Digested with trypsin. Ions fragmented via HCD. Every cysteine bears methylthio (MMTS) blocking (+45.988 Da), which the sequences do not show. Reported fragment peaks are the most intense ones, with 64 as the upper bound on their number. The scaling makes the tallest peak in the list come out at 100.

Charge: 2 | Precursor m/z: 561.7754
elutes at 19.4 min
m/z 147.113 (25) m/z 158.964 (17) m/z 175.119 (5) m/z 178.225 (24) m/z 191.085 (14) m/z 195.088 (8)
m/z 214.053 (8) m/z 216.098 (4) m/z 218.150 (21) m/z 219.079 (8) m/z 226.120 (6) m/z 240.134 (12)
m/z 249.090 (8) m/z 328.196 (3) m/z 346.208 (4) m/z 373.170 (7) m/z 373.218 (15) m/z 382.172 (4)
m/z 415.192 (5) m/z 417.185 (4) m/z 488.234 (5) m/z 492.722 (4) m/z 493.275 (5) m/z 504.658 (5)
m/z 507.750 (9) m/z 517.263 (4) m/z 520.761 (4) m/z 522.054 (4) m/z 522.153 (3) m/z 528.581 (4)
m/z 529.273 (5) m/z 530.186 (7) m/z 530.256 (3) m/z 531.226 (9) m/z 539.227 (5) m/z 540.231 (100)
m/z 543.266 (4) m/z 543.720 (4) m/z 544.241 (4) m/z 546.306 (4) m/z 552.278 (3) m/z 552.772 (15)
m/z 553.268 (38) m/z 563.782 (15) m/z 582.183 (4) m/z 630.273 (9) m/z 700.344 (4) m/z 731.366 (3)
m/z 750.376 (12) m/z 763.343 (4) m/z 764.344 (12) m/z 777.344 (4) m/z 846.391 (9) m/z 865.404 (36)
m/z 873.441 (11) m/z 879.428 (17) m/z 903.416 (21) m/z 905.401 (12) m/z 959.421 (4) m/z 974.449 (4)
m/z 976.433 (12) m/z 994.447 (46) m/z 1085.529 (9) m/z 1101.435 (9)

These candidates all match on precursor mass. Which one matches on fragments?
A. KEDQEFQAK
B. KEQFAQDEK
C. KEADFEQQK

Chosen: A (KEDQEFQAK). b and y ion matches: 12 for A, 4 for B and 4 for C.

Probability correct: 99%
Fragment annotation:
m/z 147.113: y1
m/z 218.150: y2
m/z 346.208: y3
m/z 493.275: y4
m/z 750.376: y6
m/z 865.404: y7
m/z 994.447: y8
m/z 373.170: b3
m/z 630.273: b5
m/z 777.344: b6
m/z 905.401: b7
m/z 976.433: b8
m/z 328.196: y3-H2O
m/z 240.134: b2-H2O
m/z 959.421: b8-NH3
m/z 552.772: prec-H2O(2+)
m/z 553.268: prec-NH3(2+)